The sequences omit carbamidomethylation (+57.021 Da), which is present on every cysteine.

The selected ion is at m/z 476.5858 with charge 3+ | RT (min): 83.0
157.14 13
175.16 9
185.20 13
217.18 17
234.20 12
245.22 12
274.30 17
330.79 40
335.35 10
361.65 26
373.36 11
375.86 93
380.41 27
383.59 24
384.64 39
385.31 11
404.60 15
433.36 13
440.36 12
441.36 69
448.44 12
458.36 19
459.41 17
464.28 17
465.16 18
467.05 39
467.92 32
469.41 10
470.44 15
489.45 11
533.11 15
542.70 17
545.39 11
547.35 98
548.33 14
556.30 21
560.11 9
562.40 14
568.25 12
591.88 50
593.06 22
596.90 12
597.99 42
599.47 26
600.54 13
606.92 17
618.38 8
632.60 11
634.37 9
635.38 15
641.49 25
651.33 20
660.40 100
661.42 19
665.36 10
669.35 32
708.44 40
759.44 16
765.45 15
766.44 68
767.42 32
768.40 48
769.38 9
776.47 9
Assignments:
m/z 217.18: y2-NH3 or y4^2+
m/z 234.20: y2
m/z 330.79: y6^2+
m/z 335.35: b5^2+
m/z 375.86: b6-H2O^2+
m/z 380.41: y7^2+
m/z 384.64: b6^2+
m/z 433.36: y4
m/z 441.36: b7^2+
m/z 547.35: y5
m/z 548.33: y5 13C
m/z 562.40: b9^2+
m/z 568.25: b4
m/z 597.99: b10^2+
m/z 641.49: b11^2+
m/z 651.33: b5-H2O
m/z 660.40: y6
m/z 661.42: y6 13C
m/z 669.35: b5
m/z 759.44: y7
m/z 768.40: b6
m/z 769.38: b6 13C
What it could be:
* HWPFTVINQASK (0.99)
Modifications: none; Formula: C67H98N18O17; Calculated mass: 1426.7357 Da; Share of listed intensity explained: 50%; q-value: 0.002; Observed mass: 1426.736 Da; Residues the ladder does not order: H1-F4

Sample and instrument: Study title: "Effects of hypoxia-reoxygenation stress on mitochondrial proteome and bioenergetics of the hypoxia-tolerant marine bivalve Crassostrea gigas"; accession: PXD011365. Taxon: Magallana gigas. Sample details: material: gill mitochondria; extract: phosphoprotein-enriched mitochondrial proteins. Proteins were cut into peptides with trypsin. Peptide fragmentation: CID. Fragments were measured at unit resolution, so match them within 0.5 m/z.